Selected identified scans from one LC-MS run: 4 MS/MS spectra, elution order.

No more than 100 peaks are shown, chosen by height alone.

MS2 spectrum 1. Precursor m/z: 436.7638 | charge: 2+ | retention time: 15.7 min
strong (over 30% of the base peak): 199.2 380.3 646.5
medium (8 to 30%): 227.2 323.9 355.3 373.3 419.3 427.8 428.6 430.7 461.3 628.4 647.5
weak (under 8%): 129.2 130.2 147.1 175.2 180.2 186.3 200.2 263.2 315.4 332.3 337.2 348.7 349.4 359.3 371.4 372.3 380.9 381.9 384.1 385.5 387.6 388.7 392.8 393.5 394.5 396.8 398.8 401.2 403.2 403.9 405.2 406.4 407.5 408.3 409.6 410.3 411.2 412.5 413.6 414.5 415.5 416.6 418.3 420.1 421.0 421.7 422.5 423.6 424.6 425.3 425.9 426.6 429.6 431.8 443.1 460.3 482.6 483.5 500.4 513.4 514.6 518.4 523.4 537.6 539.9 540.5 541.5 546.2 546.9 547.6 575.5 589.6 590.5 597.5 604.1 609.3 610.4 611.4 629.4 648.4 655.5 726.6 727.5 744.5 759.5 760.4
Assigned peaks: y6 646.5; a2 199.2; y7^2+ 380.3; p-H2O^2+ 427.8; y6^2+ 323.9; y6 13C 647.5; b2 227.2; y6-H2O 628.4; y4 461.3; y7 759.5; b7 726.6; y3 332.3; b5 541.5; b4 412.5; y7 13C 760.4; b7 13C 727.5
Peptide call: LLGKENAK (prob. 0.99)
Mods: none
Formula: C38H69N11O12
Calculated mass: 871.5127 Da
Mass error: +0.4 ppm
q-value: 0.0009
Neutral mass: 871.513 Da
Order taken from the database: G3-K4, N6-A7

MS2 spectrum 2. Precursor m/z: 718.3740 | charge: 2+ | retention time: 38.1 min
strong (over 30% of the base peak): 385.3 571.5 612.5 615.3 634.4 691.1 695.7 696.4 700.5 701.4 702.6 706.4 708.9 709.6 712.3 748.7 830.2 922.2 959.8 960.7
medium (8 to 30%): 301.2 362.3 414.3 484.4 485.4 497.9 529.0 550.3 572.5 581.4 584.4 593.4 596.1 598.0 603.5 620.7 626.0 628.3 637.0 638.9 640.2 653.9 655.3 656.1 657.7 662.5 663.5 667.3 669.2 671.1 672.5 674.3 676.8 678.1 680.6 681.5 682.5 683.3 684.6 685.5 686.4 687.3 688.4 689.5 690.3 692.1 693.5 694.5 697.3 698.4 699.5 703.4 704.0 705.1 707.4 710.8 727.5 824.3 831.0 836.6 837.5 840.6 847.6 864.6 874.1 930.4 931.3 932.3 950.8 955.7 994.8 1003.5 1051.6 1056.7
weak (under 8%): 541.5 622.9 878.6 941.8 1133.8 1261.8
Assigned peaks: p-H2O^2+ 709.6; y5 612.5; y3 385.3; b9 1051.6; y7 840.6; y9^2+ 529.0; y4 484.4; y6 727.5; y8 955.7; y11^2+ 637.0; b3-H2O 362.3; y10^2+ 593.4; b7 824.3; y9 1056.7; b11 1261.8
Peptide call: YSETDLDKVPLR (prob. 0.99)
Mods: none
Formula: C63H102N16O22
Calculated mass: 1434.7355 Da
Mass error: -1.4 ppm
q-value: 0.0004
Neutral mass: 1434.733 Da
Order taken from the database: P10-L11

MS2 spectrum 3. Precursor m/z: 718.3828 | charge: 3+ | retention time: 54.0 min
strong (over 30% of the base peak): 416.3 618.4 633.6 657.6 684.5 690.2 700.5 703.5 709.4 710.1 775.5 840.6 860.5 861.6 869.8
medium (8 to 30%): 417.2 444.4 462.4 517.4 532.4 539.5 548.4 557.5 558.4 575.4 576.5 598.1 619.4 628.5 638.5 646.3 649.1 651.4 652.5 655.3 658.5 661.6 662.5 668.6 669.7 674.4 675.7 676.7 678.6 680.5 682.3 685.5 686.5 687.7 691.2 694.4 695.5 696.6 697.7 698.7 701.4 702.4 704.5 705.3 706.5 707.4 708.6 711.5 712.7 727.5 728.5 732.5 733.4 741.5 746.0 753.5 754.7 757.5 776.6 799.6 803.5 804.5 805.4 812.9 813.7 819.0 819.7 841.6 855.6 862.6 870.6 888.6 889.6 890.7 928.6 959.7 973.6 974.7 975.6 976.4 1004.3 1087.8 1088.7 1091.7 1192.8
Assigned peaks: b17^2+ 869.8; y13^2+ 657.6; b17-H2O^2+ 860.5; b8 840.6; y4 416.3; b13^2+ 633.6; y7 775.5; b14^2+ 690.2; y8 888.6; y6 646.3; y5 517.4; b15^2+ 754.7; b7 727.5; b16^2+ 819.0; y9 959.7; y4 13C 417.2; b12^2+ 598.1; y7 13C 776.6; y8 13C 889.6; b7 13C 728.5; b20^2+ 1004.3
Peptide call: VDKEAALLPSGLALEETPDGK (prob. 0.99)
Mods: none
Formula: C94H157N23O34
Calculated mass: 2152.1263 Da
Mass error: +0.1 ppm
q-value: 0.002
Neutral mass: 2152.127 Da
Order taken from the database: V1-L7, P9-L12, P18-G20

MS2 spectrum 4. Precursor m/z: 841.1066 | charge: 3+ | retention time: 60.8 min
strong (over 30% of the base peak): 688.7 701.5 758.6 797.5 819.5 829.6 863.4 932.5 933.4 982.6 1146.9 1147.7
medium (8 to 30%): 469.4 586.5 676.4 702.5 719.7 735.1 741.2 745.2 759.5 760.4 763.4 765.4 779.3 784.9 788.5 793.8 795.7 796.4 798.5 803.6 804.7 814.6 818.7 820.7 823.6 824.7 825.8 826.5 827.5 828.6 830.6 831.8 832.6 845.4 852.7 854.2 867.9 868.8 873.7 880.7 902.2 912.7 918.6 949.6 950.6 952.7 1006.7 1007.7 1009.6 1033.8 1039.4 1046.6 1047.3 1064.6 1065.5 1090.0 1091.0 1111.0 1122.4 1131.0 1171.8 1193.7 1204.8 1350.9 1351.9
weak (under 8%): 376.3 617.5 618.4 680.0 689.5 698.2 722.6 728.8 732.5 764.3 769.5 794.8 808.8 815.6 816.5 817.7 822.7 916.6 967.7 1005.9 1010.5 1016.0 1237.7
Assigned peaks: y12^2+ 688.7; y16^2+ 902.2; y15^2+ 852.7; y13^2+ 745.2; b14^2+ 803.6; y7 788.5; b17^2+ 952.7; y18^2+ 1009.6; y8 916.6; y5 618.4; y14^2+ 808.8; b3 376.3
Peptide call: VYLQSQVSQIPFSQQGLDIQSR (prob. 0.90)
Mods: none
Formula: C111H177N31O36
Calculated mass: 2520.2973 Da
Mass error: +0.3 ppm
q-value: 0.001
Neutral mass: 2520.298 Da
Order taken from the database: V1-L3, S5-Q6, P11-Q14, G16-L17, D18-R22

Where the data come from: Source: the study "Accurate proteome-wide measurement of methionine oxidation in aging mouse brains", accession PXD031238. The sample is from Mus musculus. Conditions of this sample: strain: C57BL/6; material: brain cortex. Peptides were produced with trypsin as the protease. Measured on Orbitrap Fusion Lumos (CID). MS2 resolution: low (0.5 m/z tolerance).